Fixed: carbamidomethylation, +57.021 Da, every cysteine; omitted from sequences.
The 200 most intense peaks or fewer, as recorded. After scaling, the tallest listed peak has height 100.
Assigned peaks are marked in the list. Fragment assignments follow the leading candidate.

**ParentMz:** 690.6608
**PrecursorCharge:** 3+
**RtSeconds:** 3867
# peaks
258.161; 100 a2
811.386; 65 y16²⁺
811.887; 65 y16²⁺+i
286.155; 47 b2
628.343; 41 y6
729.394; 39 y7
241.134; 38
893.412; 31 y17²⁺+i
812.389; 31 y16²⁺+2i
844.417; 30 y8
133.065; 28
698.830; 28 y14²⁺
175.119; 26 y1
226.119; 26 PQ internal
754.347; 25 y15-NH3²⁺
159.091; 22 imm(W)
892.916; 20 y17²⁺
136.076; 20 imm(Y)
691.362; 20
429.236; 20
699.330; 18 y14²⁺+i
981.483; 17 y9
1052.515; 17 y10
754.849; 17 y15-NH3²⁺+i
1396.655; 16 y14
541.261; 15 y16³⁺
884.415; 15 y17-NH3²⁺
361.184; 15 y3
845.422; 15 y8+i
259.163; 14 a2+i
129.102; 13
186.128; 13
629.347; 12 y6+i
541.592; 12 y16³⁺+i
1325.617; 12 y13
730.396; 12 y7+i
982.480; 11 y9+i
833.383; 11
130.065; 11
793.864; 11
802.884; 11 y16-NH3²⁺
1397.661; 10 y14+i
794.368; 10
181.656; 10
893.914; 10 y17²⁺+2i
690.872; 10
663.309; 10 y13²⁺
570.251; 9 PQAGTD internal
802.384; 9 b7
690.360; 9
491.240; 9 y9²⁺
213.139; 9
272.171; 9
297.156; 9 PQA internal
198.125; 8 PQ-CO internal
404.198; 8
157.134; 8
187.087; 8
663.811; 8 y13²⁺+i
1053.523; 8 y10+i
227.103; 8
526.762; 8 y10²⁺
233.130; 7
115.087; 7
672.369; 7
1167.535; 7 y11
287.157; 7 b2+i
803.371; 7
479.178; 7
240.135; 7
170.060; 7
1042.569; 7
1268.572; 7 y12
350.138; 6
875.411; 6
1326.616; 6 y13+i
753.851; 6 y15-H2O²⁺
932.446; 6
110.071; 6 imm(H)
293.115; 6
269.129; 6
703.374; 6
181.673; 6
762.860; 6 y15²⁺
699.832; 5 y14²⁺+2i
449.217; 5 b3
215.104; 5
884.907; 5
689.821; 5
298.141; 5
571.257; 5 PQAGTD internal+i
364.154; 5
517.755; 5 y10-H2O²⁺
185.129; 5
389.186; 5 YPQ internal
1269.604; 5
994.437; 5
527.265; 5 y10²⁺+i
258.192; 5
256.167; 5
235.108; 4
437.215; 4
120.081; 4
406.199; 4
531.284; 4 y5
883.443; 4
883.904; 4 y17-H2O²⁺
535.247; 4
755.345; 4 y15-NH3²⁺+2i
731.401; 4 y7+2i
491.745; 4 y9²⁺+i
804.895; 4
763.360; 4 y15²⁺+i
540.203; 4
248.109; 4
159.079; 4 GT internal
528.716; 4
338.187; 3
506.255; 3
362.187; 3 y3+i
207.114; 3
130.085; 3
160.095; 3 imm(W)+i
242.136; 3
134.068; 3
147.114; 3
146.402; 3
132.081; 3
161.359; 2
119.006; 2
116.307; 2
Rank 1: WVYPQAGTDAHDTPAVADR (confidence 99%)
Chemical formula: C91H132N26O30 | Share of listed intensity explained: 69% | Source protein: Conserved protein (Rv1867, P95148) | Location: 268-286 | Organism: Mycobacterium tuberculosis | Observed mass: 2068.961 Da | Order taken from the database: W1-V2, A15-V16, A17-D18

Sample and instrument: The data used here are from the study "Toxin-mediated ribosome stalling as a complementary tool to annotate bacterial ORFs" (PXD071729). Biological source: Mycobacterium tuberculosis H37Rv. Proteins were digested with trypsin. Instrument = Orbitrap Eclipse.